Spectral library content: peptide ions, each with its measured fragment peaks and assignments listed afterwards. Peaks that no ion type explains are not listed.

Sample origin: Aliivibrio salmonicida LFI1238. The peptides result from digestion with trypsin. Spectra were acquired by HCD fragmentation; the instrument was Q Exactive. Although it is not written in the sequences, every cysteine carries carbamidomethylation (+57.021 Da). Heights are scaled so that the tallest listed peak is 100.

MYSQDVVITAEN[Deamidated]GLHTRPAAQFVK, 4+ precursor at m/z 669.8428
267.116,100 <a2+>
870.955,71 <y16++>
662.878,69 <y12++>
720.391,57 <y13++>
331.125,53 <int SQD>
784.912,48 <y14++>
820.430,46 <y15++>
927.497,29 <y17++>
724.295,27 <b6+>
295.111,23 <b2+>
625.229,22 <b5+>
823.365,22 <b7+>
216.098,21 <int SQ>
314.171,20 <int DVV>
185.165,19 <int VI-CO>
430.193,19 <int SQDV>
246.181,19 <y2+>
197.128,18 <y3++>
775.907,17 <y14-H2O++>
244.093,16 <int QD>
393.249,16 <y3+>
215.103,14 <int DV>
862.451,14 <y16-H2O++ isotope>
494.189,13 <int YSQD>
215.139,13 <int IT>
199.144,12 <int VV>
861.949,12 <y16-H2O++>
977.031,12 <y18++>
760.437,12 <y7+>
706.284,12 <b6-H2O+>
577.825,11 <y10++>
1017.582,11 <y9+>
711.878,11 <y13-NH3++>
187.108,10 <int DV-CO>
213.160,10 <int VI>
805.354,10 <b7-H2O+>
343.161,10 <int QDV>
1154.643,9 <y10+>
187.144,9 <int IT-CO>
1439.775,8 <y13+>
201.087,8 <int AE>
382.143,8 <b3+>
918.497,8 <y17-H2O++>
Estimated confidence: 99%